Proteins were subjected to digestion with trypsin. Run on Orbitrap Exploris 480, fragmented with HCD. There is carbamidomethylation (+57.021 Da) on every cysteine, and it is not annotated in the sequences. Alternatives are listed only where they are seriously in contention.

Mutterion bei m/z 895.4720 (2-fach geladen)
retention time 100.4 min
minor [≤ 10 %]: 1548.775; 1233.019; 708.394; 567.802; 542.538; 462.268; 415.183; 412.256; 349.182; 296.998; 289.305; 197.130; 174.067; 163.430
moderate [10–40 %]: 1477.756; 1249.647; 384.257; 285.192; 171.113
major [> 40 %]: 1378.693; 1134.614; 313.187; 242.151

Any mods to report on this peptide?
No, none.

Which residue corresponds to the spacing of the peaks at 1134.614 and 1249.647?
The spacing comes out at 115.033. That corresponds to aspartate (D), residue mass 115.027.

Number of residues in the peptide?
Its length is 17 residues.

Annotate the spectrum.
y3 +SSR 349.18; y4 +I 462.27; y6 +FV 708.39; y10 1134.61; y11 +D 1249.65; y12 +E 1378.69; y13 +V 1477.76; y14 +A 1548.78; b2 +AV 171.11; b3 +A 242.15; b4 +A 313.19; b5 +V 412.26; a4 285.19; int(AVED) 415.18

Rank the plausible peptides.
* AVAAVEDPSEIFVISSR	99%